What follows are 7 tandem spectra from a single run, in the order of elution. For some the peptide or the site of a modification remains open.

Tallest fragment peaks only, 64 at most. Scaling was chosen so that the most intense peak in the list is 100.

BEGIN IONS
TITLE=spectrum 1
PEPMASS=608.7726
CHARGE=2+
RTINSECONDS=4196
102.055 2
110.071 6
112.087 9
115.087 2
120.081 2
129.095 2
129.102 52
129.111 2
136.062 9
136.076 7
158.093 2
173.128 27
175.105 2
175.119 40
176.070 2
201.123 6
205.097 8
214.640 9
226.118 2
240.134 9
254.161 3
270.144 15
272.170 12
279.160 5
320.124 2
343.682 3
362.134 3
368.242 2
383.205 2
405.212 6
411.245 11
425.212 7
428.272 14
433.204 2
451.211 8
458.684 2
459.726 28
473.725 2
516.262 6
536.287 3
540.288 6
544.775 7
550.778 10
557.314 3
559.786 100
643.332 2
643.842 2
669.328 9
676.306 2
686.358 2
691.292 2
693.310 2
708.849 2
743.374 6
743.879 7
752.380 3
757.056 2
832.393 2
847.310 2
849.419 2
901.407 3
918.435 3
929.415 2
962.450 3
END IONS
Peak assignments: 559.79 p-H3PO4^2, 175.12 y1, 459.73 y7-H3PO4^2, 173.13 a2, 270.14 b3-H3PO4, 428.27 y3, 411.25 y3-NH3, 112.09 R-NH3 immonium, 669.33 y5-NH3, 136.08 Y immonium, 425.21 y6^2, 201.12 b2, 540.29 y4-NH3, 516.26 y8-H3PO4^2, 279.16 y4^2, 254.16 internal-PR, 918.44 y7-H3PO4, 557.31 y4, 343.68 y5^2, 686.36 y5, 691.29 b6-H3PO4, 832.39 y6-NH3, 433.20 b4-H3PO4, 102.06 E immonium, 849.42 y6, 383.21 internal-EPR, 158.09 y1-NH3
Assignment: SLS(ph)YEEPRR (prob. 99%)
Monoisotopic mass: 1215.5285 Da; Error: +1.7 ppm; Cleavages seen: 6 of 8

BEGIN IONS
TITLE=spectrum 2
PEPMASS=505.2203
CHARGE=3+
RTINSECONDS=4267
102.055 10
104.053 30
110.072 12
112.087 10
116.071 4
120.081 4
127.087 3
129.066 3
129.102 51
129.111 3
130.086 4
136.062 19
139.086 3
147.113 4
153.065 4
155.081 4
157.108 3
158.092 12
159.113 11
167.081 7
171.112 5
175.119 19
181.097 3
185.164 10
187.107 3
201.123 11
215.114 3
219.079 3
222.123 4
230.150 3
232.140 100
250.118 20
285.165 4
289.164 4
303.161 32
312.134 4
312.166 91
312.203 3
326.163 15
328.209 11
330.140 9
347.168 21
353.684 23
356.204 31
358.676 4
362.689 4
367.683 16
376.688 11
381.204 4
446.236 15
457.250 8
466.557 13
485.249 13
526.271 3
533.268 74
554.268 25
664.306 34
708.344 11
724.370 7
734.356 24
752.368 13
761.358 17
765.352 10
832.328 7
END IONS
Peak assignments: 232.14 y2, 533.27 y5, 664.31 y6, 356.20 b4, 104.05 M immonium, 554.27 b6-H3PO4, 347.17 y3, 175.12 y1, 326.16 b7-H3PO4^2, 446.24 y4, 752.37 b8-H3PO4, 485.25 b5, 158.09 y1-NH3, 159.11 internal-SV-CO, 328.21 a4, 376.69 b8-H3PO4^2, 765.35 y7, 102.06 E immonium, 112.09 R-NH3 immonium, 330.14 y3-NH3, 457.25 a5, 832.33 b8-H2O, 285.17 b3, 215.11 y2-NH3, 157.11 y1-H2O, 187.11 internal-SV, 129.07 internal-AG, 219.08 internal-MS, 129.11 a1
Assignment: RAGAES(ph)PTMSVDGR (prob. 99%)
Monoisotopic mass: 1512.6392 Da; Error: -0.1 ppm; Cleavages seen: 10 of 13

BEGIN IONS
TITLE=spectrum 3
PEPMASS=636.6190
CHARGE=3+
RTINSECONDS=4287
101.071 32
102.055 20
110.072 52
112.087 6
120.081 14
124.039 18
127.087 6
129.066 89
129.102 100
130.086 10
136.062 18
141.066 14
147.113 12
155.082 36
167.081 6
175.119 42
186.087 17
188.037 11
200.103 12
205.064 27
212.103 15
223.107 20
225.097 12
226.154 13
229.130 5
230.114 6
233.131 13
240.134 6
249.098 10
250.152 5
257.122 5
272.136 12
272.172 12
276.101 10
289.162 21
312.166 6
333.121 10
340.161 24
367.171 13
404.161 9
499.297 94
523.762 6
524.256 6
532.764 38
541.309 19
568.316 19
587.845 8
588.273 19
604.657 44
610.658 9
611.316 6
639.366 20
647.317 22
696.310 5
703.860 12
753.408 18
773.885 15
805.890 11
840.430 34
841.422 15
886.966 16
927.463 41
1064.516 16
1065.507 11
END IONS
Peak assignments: 499.30 y4, 129.07 b2, 110.07 H immonium, 175.12 y1, 927.46 y9-H3PO4, 532.76 y10-H3PO4^2, 840.43 y8-H3PO4, 101.07 a2, 205.06 internal-GM(ox), 340.16 b5-CH4SO, 647.32 y12-H3PO4^2, 289.16 y2, 639.37 y6-H3PO4, 568.32 y5-H3PO4, 753.41 y7-H3PO4, 186.09 internal-NA, 1064.52 y10-H3PO4, 841.42 y16-H3PO4^2, 212.10 internal-TQ-H2O, 367.17 internal-TQH, 200.10 b3, 272.14 y2-NH3, 703.86 y13-H3PO4^2, 225.10 internal-HS, 805.89 y15-H3PO4^2, 333.12 internal-GAGM(ox), 276.10 internal-AGM(ox), 404.16 b5, 230.11 internal-TQ, 112.09 R-NH3 immonium, 250.15 y4^2, 229.13 a4, 696.31 y12^2, 257.12 b4
Assignment: AGAGM(ox)ITQHSSNAS(ph)PINR (prob. 99%)
Monoisotopic mass: 1906.8357 Da; Error: -0.3 ppm; Cleavages seen: 8 of 17

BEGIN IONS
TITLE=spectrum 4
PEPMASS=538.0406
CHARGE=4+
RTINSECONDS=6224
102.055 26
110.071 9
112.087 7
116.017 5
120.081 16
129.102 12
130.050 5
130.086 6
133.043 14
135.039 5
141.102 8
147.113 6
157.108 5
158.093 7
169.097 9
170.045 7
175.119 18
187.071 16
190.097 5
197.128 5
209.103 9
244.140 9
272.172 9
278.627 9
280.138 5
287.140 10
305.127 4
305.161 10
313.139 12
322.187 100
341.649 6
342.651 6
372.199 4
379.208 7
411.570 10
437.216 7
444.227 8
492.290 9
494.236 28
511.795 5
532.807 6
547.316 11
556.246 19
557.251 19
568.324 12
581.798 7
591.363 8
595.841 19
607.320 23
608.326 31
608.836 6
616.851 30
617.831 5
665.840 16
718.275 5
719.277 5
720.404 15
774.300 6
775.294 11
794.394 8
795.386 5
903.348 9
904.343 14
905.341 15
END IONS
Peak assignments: 616.85 y11-H3PO4^2, 102.06 E immonium, 175.12 y1, 665.84 y11^2, 720.40 b7, 568.32 y10-H3PO4^2, 272.17 y2, 492.29 b5, 110.07 H immonium, 591.36 b6, 444.23 y11^3, 158.09 y1-NH3, 437.22 internal-HAVE, 379.21 internal-VAHA, 112.09 R-NH3 immonium, 581.80 y9^2, 532.81 y9-H3PO4^2, 280.14 internal-AHA, 157.11 y1-H2O
Assignment: IVAHAVEVPAVQSPRRS(ph)PR (prob. 60%); IVAHAVEVPAVQS(ph)PRRSPR (prob. 30%)
Localization is not certain.

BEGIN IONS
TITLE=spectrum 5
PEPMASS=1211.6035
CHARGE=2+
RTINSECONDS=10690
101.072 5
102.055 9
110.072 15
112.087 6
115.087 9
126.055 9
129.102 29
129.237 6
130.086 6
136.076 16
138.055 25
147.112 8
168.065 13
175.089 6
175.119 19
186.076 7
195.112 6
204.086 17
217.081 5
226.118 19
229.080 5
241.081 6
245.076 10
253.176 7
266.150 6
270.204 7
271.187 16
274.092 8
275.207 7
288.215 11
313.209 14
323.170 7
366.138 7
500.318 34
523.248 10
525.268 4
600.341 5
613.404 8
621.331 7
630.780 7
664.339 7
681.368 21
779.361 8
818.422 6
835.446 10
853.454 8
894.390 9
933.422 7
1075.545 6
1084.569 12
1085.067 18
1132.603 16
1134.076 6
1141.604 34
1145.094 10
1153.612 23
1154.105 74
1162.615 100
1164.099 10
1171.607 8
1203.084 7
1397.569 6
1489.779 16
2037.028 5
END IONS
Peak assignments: 1162.62 p-H3PO4^2, 681.37 y6, 226.12 internal-PAG, 175.12 y1, 1085.07 y20-H3PO4^2 13C, 1489.78 y13, 136.08 Y immonium, 313.21 b2, 1084.57 y20-H3PO4^2, 835.45 b8-H3PO4, 664.34 y6-NH3, 933.42 b8, 323.17 internal-PPQ, 1203.08 p-NH3^2, 112.09 R-NH3 immonium, 101.07 Q immonium, 525.27 internal-PAGDAL
Assignment: RRS(ph)LPAGDALYLSFNPPQPSR (prob. 90%)
Monoisotopic mass: 2421.1954 Da; Error: -1.2 ppm; Cleavages seen: 4 of 20

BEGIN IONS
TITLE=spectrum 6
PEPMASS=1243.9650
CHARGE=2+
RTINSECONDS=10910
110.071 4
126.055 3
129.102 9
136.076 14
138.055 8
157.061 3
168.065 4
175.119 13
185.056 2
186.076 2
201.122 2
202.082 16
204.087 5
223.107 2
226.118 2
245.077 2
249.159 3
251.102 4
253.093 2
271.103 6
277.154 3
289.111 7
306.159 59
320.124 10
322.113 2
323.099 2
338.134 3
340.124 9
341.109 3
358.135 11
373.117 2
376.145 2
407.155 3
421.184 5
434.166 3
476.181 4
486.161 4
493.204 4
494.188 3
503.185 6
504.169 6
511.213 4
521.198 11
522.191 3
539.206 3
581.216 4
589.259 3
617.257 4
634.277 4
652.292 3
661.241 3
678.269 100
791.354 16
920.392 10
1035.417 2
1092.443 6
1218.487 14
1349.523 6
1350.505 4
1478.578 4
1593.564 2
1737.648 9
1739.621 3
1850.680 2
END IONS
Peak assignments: 678.27 y5, 306.16 y2, 791.35 y6, 202.08 b2, 1218.49 y11-H3PO4, 136.08 Y immonium, 175.12 y1, 358.14 b4-H2O, 521.20 b5-H2O, 320.12 internal-SSY-H2O, 920.39 y7, 1737.65 y16-H3PO4, 289.11 b3, 1349.52 y12-H3PO4, 271.10 b3-H2O, 1092.44 y9, 421.18 y3, 251.10 internal-SY, 634.28 b6-H2O, 581.22 y4, 1478.58 y13-H3PO4, 511.21 a5, 661.24 y5-NH3, 338.13 internal-SSY, 539.21 b5, 652.29 b6, 249.16 internal-YL-CO, 277.15 internal-YL, 185.06 b2-NH3, 245.08 internal-DE, 373.12 internal-PC(cam)D, 376.15 b4, 1035.42 y8, 223.11 internal-SY-CO
Assignment: SNSSYLGSDEMGS(ph)GDELPC(cam)DMR (prob. 99%)
Monoisotopic mass: 2485.9073 Da; Error: +3.3 ppm; Cleavages seen: 14 of 21

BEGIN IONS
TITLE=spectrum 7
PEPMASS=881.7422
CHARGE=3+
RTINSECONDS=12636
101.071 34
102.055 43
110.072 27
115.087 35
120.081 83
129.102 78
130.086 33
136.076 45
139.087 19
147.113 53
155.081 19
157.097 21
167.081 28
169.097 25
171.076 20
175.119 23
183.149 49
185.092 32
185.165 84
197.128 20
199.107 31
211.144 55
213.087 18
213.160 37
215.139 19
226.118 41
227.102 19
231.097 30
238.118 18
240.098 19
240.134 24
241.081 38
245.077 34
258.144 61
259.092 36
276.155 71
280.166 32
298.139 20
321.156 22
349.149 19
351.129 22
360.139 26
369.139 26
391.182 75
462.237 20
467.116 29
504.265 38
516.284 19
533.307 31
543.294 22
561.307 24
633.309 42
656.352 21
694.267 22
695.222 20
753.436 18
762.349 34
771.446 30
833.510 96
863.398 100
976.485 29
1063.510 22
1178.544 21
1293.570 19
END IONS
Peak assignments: 863.40 y7, 185.17 a2, 120.08 F immonium, 129.10 y1-H2O, 391.18 y3, 276.16 y2, 258.14 y2-H2O, 211.14 internal-PL, 147.11 y1, 183.15 internal-PL-CO, 102.06 E immonium, 633.31 y5, 241.08 internal-EE-H2O, 504.27 y4, 213.16 b2, 259.09 internal-EE, 762.35 y6, 245.08 internal-DE, 130.09 y1-NH3, 185.09 internal-PS, 533.31 a6, 771.45 b8, 231.10 internal-TE, 467.12 internal-PSS(ph)D, 976.49 y8, 167.08 internal-PS-H2O, 360.14 internal-TEE, 561.31 b6, 1063.51 y9, 543.29 b6-H2O, 1178.54 y10, 157.10 internal-VG, 197.13 internal-LT-H2O, 1293.57 y11, 215.14 internal-LT, 349.15 internal-GSGF, 213.09 internal-TE-H2O, 753.44 b8-H2O
Assignment: LVGSGFPLPSS(ph)DLDDSLTEEIDEK (prob. 50%); LVGSGFPLPS(ph)SDLDDSLTEEIDEK (prob. 45%)
Localization is not certain.

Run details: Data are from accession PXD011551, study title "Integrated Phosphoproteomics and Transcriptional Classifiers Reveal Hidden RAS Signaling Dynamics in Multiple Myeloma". The sample originates from Homo sapiens. Sample conditions: health: multiple myeloma; strain: AMO-1; extract: phosphopeptide enrichment (Fe3+-IMAC). enzyme=trypsin. Fragmentation by HCD; spectra measured on Q Exactive Plus.